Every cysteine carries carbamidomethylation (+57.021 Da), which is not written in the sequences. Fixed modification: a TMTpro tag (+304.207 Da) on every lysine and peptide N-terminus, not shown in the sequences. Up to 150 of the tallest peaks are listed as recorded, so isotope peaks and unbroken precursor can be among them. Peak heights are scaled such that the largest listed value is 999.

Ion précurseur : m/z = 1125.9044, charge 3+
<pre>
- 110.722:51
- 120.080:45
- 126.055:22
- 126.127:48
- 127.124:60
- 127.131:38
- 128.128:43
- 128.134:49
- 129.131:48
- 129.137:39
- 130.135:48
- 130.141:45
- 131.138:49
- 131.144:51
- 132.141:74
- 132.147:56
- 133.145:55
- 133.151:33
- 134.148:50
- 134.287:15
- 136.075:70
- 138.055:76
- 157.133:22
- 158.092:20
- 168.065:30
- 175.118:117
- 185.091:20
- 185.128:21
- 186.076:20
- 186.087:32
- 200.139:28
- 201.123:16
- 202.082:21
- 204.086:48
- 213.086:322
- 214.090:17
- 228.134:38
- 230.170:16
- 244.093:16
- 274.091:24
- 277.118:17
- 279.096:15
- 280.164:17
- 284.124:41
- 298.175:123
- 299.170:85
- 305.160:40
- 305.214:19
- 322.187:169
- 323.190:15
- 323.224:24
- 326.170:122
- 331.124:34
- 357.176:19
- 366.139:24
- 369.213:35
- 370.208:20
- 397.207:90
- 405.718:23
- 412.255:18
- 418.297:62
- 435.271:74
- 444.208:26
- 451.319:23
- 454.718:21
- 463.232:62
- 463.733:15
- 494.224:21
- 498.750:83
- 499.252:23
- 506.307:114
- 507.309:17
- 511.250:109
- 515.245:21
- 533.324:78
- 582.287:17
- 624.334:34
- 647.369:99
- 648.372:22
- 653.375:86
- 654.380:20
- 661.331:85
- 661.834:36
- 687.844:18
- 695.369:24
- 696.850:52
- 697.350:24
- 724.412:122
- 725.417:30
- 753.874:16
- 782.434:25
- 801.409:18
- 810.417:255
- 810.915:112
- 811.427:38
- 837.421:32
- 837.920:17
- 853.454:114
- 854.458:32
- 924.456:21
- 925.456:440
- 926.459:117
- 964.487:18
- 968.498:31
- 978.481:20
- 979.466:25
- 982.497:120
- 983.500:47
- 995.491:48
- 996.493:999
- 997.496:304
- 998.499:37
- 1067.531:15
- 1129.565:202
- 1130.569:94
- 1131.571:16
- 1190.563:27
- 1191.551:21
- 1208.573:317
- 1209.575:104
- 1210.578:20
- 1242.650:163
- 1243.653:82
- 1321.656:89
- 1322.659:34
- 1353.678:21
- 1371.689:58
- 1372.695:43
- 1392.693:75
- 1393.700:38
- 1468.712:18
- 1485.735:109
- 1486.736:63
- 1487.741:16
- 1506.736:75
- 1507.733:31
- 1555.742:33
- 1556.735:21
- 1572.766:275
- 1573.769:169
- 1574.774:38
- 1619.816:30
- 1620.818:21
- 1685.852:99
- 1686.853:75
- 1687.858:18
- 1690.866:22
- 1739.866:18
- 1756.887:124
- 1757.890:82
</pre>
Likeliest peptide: LDNYDAPDIANIAISNELFEEAFAIFR
Estimated confidence: 0.99
Mods: only the fixed ones; Formula: C148[13C]7H232N34[15N]2O48; Calculated mass: 3374.6995 Da; Precursor error: -2.4 ppm; Explained intensity: 83%; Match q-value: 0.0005; Organism: Homo sapiens; Observed mass: 3374.691 Da
Fragment annotation: immonium F (120.080); reporter ion (126.127); reporter ion (127.124); reporter ion (127.131); reporter ion (128.128); reporter ion (128.134); reporter ion (129.131); reporter ion (129.137); reporter ion (130.135); reporter ion (130.141); reporter ion (131.138); reporter ion (131.144); reporter ion (132.141); reporter ion (132.147); reporter ion (133.145); reporter ion (133.151); reporter ion (134.148); immonium Y (136.075); int(IA-CO) (157.133); y1-NH3 (158.092); y1 (175.118); int(PD-CO) (185.091); int(IA) (185.128); int(AN) (186.087); int(NI-CO) (200.139); int(IS) (201.123); int(SN) (202.082); int(PD) (213.086); int(PD) M+1 (214.090); int(NI) (228.134); int(NE) (244.093); int(FE) (277.118); int(YD) (279.096); int(DAP) (284.124); int(IAN) (299.170); y2-NH3 (305.160); tag ion (305.214); y2 (322.187); y2 M+1 (323.190); int(PDI) (326.170); int(SNE) (331.124); int(NEL) (357.176); int(ANIA) (370.208); int(APDI) (397.207); int(IANI) (412.255); b1 (418.297); y3 (435.271); int(ISNE) (444.208); y4 (506.307); y4 M+1 (507.309); int(PDIAN) (511.250); b2 (533.324); int(PDIANI) (624.334); b3 (647.369); b3 M+1 (648.372); y5 (653.375); y5 M+1 (654.380); y6 (724.412); y6 M+1 (725.417); y7 (853.454); y7 M+1 (854.458); b5 (925.456); b5 M+1 (926.459); y8-H2O (964.487); a6 (968.498); b6-H2O (978.481); b6-NH3 (979.466); y8 (982.497); y8 M+1 (983.500); b6 (996.493); b6 M+1 (997.496); b6 M+2 (998.499); y9 (1129.565); y9 M+1 (1130.569); y9 M+2 (1131.571); b8-H2O (1190.563); b8-NH3 (1191.551); b8 (1208.573); b8 M+1 (1209.575); b8 M+2 (1210.578); y10 (1242.650); y10 M+1 (1243.653); b9 (1321.656); b9 M+1 (1322.659); y11-H2O (1353.678); y11 (1371.689); y11 M+1 (1372.695); b10 (1392.693); b10 M+1 (1393.700); y12-NH3 (1468.712); y12 (1485.735); y12 M+1 (1486.736); y12 M+2 (1487.741); b11 (1506.736); b11 M+1 (1507.733); y13-NH3 (1555.742); y13-NH3 M+1 (1556.735); y13 (1572.766); y13 M+1 (1573.769); y13 M+2 (1574.774); b12 (1619.816); b12 M+1 (1620.818); y14 (1685.852); y14 M+1 (1686.853); y14 M+2 (1687.858); b13 (1690.866); y15-NH3 (1739.866); y15 (1756.887); y15 M+1 (1757.890)

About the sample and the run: Taxon: Homo sapiens. The peptides result from digestion with trypsin. Fragmentation was carried out by HCD, with Orbitrap Exploris 480 as the instrument.